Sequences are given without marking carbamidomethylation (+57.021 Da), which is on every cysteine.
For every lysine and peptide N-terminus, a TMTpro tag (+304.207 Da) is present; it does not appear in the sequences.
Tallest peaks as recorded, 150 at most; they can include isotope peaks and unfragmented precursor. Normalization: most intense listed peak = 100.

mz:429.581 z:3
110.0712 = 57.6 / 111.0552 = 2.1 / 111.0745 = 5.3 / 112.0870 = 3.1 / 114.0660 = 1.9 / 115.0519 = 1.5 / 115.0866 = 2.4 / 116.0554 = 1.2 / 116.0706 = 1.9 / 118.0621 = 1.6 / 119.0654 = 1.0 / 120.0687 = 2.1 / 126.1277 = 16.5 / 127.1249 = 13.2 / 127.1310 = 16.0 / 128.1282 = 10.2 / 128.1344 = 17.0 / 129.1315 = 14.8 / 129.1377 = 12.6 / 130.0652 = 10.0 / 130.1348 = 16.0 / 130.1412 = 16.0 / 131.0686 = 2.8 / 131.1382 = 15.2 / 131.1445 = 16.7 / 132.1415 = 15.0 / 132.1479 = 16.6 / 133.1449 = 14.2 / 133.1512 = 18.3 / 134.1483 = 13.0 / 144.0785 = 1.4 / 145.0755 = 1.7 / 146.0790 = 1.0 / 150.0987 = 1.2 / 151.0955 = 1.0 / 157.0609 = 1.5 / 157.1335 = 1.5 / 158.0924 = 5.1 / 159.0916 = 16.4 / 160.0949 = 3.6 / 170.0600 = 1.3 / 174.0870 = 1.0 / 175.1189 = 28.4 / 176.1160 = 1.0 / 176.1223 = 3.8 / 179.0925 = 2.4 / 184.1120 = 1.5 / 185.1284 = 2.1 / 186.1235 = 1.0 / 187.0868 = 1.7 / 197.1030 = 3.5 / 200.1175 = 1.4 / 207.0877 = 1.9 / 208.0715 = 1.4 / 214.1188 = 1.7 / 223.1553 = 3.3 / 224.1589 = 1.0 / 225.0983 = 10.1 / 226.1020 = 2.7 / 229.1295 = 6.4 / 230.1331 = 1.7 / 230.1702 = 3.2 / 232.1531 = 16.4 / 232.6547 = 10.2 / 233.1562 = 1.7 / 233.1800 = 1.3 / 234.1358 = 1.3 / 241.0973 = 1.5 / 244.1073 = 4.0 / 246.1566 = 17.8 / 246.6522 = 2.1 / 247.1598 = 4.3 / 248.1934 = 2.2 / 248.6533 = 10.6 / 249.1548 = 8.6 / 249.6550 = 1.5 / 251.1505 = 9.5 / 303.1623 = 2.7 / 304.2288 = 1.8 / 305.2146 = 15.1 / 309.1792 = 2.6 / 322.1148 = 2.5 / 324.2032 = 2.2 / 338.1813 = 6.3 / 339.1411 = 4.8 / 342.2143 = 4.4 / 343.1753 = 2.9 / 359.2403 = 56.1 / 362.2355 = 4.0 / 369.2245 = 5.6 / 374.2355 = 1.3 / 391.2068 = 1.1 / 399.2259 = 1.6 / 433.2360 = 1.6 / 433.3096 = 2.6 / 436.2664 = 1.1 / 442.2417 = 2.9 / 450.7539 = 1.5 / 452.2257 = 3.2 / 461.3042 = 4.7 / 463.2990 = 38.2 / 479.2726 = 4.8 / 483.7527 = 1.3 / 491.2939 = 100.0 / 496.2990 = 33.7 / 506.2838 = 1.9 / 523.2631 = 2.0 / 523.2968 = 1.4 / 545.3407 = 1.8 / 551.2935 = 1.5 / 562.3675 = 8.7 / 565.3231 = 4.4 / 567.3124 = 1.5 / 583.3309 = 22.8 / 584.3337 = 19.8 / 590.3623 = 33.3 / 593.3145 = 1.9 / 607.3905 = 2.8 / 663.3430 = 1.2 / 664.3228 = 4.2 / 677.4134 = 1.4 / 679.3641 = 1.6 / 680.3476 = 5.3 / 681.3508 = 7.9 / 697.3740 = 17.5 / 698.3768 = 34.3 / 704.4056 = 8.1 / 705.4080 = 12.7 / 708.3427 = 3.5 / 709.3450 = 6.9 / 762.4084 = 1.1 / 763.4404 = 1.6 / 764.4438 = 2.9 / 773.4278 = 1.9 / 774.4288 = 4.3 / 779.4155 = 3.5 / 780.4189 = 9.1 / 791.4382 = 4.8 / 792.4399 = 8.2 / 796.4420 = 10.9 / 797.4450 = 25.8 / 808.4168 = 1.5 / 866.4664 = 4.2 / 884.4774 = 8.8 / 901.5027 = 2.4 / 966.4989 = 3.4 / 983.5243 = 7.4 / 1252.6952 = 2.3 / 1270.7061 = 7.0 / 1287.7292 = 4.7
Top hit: WVNSHLAR 0.99
Explained intensity: 71%; Backbone bonds with an ion: 7 of 7; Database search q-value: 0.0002; Precursor neutral mass: 1285.721 Da
Peaks accounted for:
175.1189  y1
246.1566  y2
359.2403  y3
496.2990  y4
248.6533  y4(2+)
583.3309  y5
697.3740  y6
796.4420  y7
491.2939  b1
590.3623  b2
704.4056  b3
791.4382  b4
158.0924  y1-NH3
229.1295  y2-NH3
342.2143  y3-NH3
479.2726  y4-NH3
565.3231  y5-H2O
679.3641  y6-H2O
680.3476  y6-NH3
779.4155  y7-NH3
773.4278  b4-H2O
463.2990  a1
562.3675  a2
763.4404  a4
157.1335  internal-LA-CO
185.1284  internal-LA
186.1235  internal-VN-CO
197.1030  internal-SH-CO
207.0877  internal-SH-H2O
214.1188  internal-VN
223.1553  internal-HL-CO
225.0983  internal-SH
251.1505  internal-HL
338.1813  internal-SHL
339.1411  internal-NSH
452.2257  internal-NSHL
110.0712  immonium H
112.0870  immonium R-NH3
159.0916  immonium W
305.2146  cleaved tag
126.1277  reporter ion
127.1249  reporter ion
127.1310  reporter ion
128.1282  reporter ion
128.1344  reporter ion
129.1315  reporter ion
129.1377  reporter ion
130.1348  reporter ion
130.1412  reporter ion
131.1382  reporter ion
131.1445  reporter ion
132.1415  reporter ion
132.1479  reporter ion
133.1449  reporter ion
133.1512  reporter ion
134.1483  reporter ion
111.0745  immonium H isotope
160.0949  immonium W isotope
176.1223  y1 isotope
224.1589  internal-HL-CO isotope
226.1020  internal-SH isotope
230.1331  y2-NH3 isotope
247.1598  y2 isotope

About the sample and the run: Organism of origin: Rattus norvegicus. The sample: material: hippocampus; time: young adult (8 weeks old at start); tmt mix: ethanol gavage and water gavage rats; fraction: 12. The proteins had been digested by trypsin. The data come from Q Exactive HF.